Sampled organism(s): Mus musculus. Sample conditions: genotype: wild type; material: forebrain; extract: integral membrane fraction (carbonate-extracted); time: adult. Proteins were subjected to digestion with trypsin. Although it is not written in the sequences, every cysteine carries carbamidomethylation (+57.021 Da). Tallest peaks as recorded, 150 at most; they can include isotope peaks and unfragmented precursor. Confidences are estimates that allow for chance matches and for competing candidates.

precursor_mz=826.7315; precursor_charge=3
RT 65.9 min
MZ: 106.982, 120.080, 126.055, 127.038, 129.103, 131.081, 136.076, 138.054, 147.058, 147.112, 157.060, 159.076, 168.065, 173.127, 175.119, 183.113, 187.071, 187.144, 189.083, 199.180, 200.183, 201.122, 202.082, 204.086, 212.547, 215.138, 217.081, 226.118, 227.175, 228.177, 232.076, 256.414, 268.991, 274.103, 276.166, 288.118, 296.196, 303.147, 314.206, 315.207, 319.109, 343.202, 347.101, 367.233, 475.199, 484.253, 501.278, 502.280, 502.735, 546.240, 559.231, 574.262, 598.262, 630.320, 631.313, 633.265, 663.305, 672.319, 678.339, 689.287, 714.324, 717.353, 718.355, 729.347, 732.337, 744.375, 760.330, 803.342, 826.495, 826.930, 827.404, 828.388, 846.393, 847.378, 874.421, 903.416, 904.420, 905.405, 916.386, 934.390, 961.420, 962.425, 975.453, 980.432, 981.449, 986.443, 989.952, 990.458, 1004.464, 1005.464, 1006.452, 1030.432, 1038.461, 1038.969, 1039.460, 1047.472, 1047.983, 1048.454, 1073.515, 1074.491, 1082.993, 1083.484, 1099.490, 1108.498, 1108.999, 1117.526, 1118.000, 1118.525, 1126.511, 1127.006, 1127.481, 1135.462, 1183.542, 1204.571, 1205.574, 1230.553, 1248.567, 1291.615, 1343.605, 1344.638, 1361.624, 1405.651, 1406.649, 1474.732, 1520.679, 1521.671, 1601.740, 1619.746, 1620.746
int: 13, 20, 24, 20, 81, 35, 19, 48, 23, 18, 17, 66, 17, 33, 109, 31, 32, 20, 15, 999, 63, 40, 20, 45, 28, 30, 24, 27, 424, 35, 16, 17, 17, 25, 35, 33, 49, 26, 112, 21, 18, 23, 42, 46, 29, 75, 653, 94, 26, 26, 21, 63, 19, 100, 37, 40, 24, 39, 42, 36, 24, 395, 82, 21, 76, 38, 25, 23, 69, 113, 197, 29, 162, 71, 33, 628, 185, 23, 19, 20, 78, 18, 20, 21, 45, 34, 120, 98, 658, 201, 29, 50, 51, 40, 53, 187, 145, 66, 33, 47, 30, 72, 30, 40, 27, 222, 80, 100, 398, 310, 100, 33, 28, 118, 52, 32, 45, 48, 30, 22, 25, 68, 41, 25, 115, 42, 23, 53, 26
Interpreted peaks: 131.081 internal SA-28, 159.076 internal SA, 173.127 internal LS-28, 175.119 y1, 183.113 internal LS-18, 187.071 internal Q[+0.9840]G, 187.144 internal LT-28, 199.180 a2, 200.183 a2 iso1, 201.122 internal LS, 202.082 internal NS, 215.138 internal LT, 217.081 internal ES, 226.118 internal PQ, 227.175 b2, 228.177 b2 iso1, 274.103 internal GES, 276.166 y2, 288.118 internal SAQ[+0.9840], 296.196 b3-18, 314.206 b3, 315.207 b3 iso1, 347.101 internal Q[+0.9840]GC, 367.233 b4-18, 475.199 internal Q[+0.9840]GCK, 484.253 y4-17, 501.278 y4, 502.280 y4 iso1, 502.735 y9(2+), 630.320 y5, 672.319 b13-18(2+), 717.353 y6, 718.355 y6 iso1, 729.347 b14-17(2+), 828.388 y7-18, 846.393 y7, 874.421 y16(2+), 903.416 y8, 904.420 y8 iso1, 986.443 y9-18, 1004.464 y9, 1005.464 y9 iso1, 1038.461 y19-18(2+), 1038.969 y19-18(2+) iso1, 1047.472 y19(2+), 1047.983 y19(2+) iso1, 1082.993 y20(2+), 1118.000 y21-17(2+), 1126.511 y21(2+), 1127.006 y21(2+) iso1, 1204.571 y11, 1205.574 y11 iso1, 1291.615 y12, 1361.624 b13, 1405.651 y13, 1406.649 y13 iso1, 1474.732 b14, 1520.679 y14, 1521.671 y14 iso1, 1601.740 y15-18, 1619.746 y15, 1620.746 y15 iso1
Candidates, best first:
* ILSAQ[+0.9840]GCKVDNSSLTGESEPQTR (0.98)
Modified residues: deamidation on Q5
Formula: C100H168N30O41S
Error: +0.9 ppm
Intensity explained: 72%
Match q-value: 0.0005
Protein match: Potassium-transporting ATPase alpha chain 1 (Atp4a, Q64436)
Protein positions: 215-237
Taxon: Mus musculus
Residues the ladder does not order: Q5-C7, P20-Q21